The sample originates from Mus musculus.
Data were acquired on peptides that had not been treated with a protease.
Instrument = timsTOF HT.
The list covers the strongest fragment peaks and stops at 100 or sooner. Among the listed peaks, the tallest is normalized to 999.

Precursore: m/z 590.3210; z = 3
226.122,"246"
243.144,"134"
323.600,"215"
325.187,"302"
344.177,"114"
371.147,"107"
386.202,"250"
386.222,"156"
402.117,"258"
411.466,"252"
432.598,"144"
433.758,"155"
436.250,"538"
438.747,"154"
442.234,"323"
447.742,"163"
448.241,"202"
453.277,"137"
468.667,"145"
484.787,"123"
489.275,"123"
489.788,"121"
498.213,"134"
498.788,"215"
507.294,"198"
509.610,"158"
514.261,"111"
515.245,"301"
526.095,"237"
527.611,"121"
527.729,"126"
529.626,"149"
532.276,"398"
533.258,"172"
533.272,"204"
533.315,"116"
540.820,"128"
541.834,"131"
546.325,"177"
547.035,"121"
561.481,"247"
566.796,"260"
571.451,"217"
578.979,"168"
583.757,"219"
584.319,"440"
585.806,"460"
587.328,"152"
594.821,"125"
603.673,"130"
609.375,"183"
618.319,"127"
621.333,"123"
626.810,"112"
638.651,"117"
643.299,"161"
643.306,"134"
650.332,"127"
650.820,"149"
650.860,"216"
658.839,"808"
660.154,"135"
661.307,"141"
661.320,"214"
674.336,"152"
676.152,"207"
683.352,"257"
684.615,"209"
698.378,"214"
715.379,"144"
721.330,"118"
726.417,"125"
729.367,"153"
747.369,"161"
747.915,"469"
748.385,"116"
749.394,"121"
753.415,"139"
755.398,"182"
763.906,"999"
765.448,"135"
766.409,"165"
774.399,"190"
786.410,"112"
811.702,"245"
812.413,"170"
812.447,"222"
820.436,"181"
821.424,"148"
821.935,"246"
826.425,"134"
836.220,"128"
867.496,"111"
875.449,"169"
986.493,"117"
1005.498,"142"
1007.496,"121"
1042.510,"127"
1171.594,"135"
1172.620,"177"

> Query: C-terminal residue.
Glutamine, i.e. Q.

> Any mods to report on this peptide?
No modification to report.

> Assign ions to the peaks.
763.906: y13 2+, 658.839: y11 2+, 436.250: b4-NH3, 584.319: prec-H2O 3+, 532.276: y4, 325.187: int NPL, 515.245: y4-NH3, 566.796: y9 2+, 386.202: y3-H2O, 226.122: b2-NH3, 661.320: y5, 774.399: y6, 755.398: y13-NH3 2+, 812.413: y14-NH3 2+, 875.449: y7, 509.610: y13 3+, 438.747: b8-H2O 2+, 715.379: y12 2+, 453.277: b4, 243.144: b2, 643.306: y5-H2O, 650.332: y11-NH3 2+, 489.275: b9-H2O 2+, 986.493: y8-H2O, 533.315: b5-NH3, 514.261: y4-H2O

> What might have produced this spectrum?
{"KNPLPSKETIEQEKQ": "98%"}